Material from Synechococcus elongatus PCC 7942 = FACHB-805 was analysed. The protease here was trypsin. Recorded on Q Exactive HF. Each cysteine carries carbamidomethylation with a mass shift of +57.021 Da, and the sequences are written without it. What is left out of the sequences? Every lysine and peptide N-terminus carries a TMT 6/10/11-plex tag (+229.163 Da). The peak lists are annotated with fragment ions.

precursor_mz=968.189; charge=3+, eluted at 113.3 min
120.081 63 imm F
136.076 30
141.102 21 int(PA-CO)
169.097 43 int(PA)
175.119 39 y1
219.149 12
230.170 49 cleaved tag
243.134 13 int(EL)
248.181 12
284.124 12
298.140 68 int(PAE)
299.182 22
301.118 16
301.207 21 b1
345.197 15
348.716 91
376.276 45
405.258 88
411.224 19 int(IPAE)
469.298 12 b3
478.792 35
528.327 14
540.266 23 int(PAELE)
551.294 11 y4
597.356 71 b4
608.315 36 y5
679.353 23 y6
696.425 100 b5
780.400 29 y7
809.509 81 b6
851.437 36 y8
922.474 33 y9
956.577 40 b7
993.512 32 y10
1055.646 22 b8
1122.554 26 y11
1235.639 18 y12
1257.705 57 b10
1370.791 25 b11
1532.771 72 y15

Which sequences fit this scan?
#1 APAQVLFVSDIPAELEAAATAGFQTR [almost certain]

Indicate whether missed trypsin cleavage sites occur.
No missed cleavages.

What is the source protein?
Enolase-phosphatase E1 (mtnC, Q31LP5), residues 189 to 214.

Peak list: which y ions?
y1, y4, y5, y6, y7, y8, y9, y10, y11, y12 and y15.

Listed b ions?
b1, b3, b4, b5, b6, b7, b8, b10 and b11.